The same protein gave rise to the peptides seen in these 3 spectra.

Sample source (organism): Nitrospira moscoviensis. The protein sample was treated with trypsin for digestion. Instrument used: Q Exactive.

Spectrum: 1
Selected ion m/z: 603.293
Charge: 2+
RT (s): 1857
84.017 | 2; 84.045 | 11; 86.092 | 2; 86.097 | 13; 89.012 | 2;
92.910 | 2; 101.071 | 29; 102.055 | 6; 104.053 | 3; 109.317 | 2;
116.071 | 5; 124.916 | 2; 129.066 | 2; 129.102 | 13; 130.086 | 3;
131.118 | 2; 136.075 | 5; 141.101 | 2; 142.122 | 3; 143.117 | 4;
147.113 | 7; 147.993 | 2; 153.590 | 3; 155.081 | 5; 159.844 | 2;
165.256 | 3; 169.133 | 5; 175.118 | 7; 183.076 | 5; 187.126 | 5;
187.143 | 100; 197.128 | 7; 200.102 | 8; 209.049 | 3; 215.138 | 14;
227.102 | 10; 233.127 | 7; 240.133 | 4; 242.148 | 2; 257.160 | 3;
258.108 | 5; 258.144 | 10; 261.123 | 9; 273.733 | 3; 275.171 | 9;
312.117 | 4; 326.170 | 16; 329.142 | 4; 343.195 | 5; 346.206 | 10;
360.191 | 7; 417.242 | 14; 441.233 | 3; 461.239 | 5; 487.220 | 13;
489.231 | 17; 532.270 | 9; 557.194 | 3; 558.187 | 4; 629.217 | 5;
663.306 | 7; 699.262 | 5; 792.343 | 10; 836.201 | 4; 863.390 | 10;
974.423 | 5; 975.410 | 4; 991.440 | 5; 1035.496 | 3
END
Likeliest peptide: TIQAEMDAAQK
Chance of being right: 99%
Annotation: y1 at 147.11, y2 at 275.17, y3 at 346.21, y4 at 417.24, y5 at 532.27, y6 at 663.31, y7 at 792.34, y8 at 863.39, y9 at 991.44, b2 at 215.14, b3 at 343.20, y1-18 at 129.10, y1-17 at 130.09, y2-18 at 257.16, y2-17 at 258.14, y9-17 at 974.42, y9-18^2+ at 487.22, b2-18 at 197.13, b3-17 at 326.17, a2 at 187.14, int QA at 200.10, int IQ at 242.15, int DAA at 258.11, int QAE at 329.14, E-18 immonium at 84.05, L/I immonium at 86.10, Q immonium at 101.07, E immonium at 102.06, M immonium at 104.05

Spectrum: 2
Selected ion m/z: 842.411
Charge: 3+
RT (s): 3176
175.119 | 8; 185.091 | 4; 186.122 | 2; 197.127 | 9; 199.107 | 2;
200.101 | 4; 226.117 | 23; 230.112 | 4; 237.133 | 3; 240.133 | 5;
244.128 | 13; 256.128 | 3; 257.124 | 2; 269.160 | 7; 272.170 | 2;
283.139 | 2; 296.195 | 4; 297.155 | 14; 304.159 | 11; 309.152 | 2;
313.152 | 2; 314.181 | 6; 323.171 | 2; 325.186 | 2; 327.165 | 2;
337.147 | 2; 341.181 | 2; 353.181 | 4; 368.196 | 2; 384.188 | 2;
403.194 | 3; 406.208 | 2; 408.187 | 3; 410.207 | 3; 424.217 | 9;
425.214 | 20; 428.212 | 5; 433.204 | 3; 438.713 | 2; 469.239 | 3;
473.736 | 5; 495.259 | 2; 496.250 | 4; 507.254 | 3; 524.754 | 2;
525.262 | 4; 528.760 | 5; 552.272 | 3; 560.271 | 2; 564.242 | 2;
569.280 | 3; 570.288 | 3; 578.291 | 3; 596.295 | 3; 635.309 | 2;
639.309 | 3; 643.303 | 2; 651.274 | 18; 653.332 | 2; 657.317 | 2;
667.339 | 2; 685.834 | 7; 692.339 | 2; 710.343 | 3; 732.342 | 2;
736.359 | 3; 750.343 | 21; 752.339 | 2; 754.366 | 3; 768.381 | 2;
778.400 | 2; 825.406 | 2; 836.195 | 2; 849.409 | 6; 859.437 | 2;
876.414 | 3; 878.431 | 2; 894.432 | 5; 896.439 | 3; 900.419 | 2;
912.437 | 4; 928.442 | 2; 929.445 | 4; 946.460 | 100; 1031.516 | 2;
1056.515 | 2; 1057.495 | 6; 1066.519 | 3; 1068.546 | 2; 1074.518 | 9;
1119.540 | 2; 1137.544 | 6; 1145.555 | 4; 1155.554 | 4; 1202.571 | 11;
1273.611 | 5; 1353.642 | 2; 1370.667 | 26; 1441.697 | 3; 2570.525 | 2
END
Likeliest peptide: TAAPSPAATQTSAPAGAQPVVSMEER
Chance of being right: 99%
Annotation: y1 at 175.12, y2 at 304.16, y3 at 433.20, y4 at 564.24, y5 at 651.27, y6 at 750.34, y7 at 849.41, y7^2+ at 425.21, y8 at 946.46, y8^2+ at 473.74, y9 at 1074.52, y10 at 1145.56, y11 at 1202.57, y12 at 1273.61, y13 at 1370.67, y13^2+ at 685.83, y14 at 1441.70, b3 at 244.13, b4 at 341.18, b5 at 428.21, b6 at 525.26, b7 at 596.30, b8 at 667.34, b9 at 768.38, b10 at 896.44, b13 at 1155.55, y6-18 at 732.34, y8-18 at 928.44, y8-17 at 929.45, y9-18 at 1056.52, y9-17 at 1057.50, y9-18^2+ at 528.76, y13-17 at 1353.64, b3-18 at 226.12, b4-18 at 323.17, b5-18 at 410.21, b6-18 at 507.25, b7-18 at 578.29, b10-18 at 878.43, b12-18 at 1066.52, b13-18 at 1137.54, int PS at 185.09, int PV at 197.13, int AQ at 200.10, int TQ at 230.11, int AAP at 240.13, int APS at 256.13, int GAQ at 257.12, int PVV at 296.20, int AQP at 297.16, int QPV at 325.19, int AAPS at 327.17, int APSP at 353.18, int PSPAA at 424.22, int PAATQ at 469.24, int PAATQT at 570.29

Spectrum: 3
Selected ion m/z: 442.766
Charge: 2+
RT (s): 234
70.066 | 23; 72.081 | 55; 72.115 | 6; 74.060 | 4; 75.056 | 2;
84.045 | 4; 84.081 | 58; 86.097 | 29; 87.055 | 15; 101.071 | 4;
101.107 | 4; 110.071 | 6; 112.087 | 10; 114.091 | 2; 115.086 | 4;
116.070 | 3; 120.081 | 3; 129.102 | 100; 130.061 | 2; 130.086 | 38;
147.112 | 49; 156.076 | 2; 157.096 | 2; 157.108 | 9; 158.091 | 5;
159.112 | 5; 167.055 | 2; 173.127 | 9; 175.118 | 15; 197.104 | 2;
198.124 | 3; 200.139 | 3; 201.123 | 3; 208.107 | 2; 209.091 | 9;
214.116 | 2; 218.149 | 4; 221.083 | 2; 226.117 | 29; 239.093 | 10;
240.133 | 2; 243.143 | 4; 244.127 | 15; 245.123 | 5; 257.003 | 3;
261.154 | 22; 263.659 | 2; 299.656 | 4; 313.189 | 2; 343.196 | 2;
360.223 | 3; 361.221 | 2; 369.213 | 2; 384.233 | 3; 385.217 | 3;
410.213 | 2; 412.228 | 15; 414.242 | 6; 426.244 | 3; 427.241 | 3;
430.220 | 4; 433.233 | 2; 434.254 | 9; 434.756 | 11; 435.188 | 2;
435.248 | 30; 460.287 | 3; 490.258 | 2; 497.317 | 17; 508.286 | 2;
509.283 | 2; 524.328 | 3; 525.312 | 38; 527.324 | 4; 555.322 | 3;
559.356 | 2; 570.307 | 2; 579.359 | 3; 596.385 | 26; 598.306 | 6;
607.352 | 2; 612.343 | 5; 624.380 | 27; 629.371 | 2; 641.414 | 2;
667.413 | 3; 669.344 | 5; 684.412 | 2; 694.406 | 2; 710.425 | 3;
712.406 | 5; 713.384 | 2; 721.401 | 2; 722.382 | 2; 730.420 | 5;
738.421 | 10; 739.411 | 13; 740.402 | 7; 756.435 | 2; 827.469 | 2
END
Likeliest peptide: RPSAIVNK
Chance of being right: 99%
Annotation: y1 at 147.11, y2 at 261.15, y3 at 360.22, b4 at 412.23, b5 at 525.31, b6 at 624.38, b7 at 738.42, y1-18 at 129.10, y1-17 at 130.09, y2-18 at 243.14, y2-17 at 244.13, y3-17 at 343.20, b5-17 at 508.29, b6-17 at 607.35, b7-17 at 721.40, a4 at 384.23, a5 at 497.32, a6 at 596.39, a7 at 710.43, p-17^2+ at 434.25, int PSAI at 369.21, P immonium at 70.07, V immonium at 72.08, K-17 immonium at 84.08, L/I immonium at 86.10, N immonium at 87.06, K immonium at 101.11, R-17 immonium at 112.09
Probably co-isolated: RVEGLGQK, 2+, precursor 443.76. Ions: b3 at 385.22, b5 at 555.32, b6 at 612.34, b7 at 740.40

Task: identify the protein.
Sec-independent protein translocase protein TatA (tatA, A0A0K2G6Z2).

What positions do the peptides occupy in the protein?
TAAPSPAATQTSAPAGAQPVVSMEER (119-144), RPSAIVNK (171-178), TIQAEMDAAQK (239-249).

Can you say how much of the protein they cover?
45 of 272 residues; coverage 17%.